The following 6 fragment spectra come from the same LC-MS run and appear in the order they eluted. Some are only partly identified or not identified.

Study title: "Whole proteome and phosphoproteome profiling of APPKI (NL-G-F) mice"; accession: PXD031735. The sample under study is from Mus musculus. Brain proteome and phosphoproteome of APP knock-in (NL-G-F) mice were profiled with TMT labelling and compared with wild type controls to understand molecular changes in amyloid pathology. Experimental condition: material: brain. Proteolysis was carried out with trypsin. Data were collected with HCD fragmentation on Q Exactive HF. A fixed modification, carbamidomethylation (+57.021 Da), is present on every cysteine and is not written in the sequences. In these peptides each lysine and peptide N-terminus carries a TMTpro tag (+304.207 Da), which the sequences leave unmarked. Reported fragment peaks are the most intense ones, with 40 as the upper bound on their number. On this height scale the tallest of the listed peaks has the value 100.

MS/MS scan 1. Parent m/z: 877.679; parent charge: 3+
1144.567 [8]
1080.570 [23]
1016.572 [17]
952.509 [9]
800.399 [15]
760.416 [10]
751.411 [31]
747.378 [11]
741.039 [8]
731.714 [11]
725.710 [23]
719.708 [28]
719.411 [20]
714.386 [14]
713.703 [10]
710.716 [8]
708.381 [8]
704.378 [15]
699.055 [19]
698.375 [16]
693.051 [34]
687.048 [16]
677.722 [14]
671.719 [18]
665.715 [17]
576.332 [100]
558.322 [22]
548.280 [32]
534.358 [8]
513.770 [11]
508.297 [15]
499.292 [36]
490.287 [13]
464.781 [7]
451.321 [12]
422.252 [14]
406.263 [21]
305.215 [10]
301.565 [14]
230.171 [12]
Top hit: unknown

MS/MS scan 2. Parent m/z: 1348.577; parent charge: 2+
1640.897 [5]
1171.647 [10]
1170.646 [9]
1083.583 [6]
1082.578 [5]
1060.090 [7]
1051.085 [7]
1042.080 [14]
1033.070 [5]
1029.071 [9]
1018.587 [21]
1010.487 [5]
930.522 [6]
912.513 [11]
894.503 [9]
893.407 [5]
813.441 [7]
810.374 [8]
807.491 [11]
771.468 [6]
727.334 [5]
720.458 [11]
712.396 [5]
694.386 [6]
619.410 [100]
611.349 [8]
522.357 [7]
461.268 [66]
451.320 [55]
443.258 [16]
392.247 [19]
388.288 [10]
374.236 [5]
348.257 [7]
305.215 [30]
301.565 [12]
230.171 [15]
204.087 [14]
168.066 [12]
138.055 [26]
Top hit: no peptide assigned

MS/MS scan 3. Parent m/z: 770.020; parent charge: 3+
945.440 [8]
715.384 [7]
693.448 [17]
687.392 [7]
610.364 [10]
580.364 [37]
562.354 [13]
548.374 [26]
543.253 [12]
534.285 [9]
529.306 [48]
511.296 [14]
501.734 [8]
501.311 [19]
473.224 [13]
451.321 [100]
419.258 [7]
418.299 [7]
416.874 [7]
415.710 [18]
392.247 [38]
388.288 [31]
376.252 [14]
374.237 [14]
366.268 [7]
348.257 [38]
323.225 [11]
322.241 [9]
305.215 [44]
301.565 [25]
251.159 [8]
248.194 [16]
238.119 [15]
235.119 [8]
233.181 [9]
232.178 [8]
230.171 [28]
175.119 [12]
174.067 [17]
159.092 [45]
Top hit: none found

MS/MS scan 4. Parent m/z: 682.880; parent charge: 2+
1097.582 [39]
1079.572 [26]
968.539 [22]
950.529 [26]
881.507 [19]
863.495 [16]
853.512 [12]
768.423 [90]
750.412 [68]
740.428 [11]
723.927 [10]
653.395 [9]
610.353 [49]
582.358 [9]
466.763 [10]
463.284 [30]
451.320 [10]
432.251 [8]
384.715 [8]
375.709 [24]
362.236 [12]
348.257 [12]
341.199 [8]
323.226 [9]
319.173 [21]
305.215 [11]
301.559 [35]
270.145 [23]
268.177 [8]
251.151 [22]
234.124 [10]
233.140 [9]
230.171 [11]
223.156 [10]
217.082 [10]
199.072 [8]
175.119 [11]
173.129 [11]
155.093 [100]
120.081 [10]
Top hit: GTFPEPSGLR, probability 0.60; alternatively other, probability 0.40
Marked peaks:
175.119 y1+
362.236 b1+
463.284 b2+
610.353 b3+
582.358 a3+
120.081 immonium F
305.215 whole tag

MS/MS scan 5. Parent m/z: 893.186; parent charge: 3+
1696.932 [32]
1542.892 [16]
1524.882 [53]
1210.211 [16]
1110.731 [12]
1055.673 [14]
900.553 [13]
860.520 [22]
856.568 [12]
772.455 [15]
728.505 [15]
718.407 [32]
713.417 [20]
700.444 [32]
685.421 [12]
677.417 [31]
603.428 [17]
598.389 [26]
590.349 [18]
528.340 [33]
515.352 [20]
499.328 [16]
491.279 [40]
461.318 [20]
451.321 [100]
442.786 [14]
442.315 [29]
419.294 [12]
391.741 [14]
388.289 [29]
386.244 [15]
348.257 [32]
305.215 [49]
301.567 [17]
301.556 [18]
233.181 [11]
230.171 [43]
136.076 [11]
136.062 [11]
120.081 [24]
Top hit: unidentified

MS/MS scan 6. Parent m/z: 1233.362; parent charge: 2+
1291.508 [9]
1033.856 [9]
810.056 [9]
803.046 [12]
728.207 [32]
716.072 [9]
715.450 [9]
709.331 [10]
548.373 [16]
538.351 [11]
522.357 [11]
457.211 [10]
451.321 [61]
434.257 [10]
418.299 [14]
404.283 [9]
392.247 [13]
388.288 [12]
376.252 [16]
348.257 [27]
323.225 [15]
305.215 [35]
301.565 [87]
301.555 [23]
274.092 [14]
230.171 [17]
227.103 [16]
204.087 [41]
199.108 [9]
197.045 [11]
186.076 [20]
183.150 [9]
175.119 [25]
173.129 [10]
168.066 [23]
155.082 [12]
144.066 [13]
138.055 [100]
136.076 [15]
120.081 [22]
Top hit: unidentified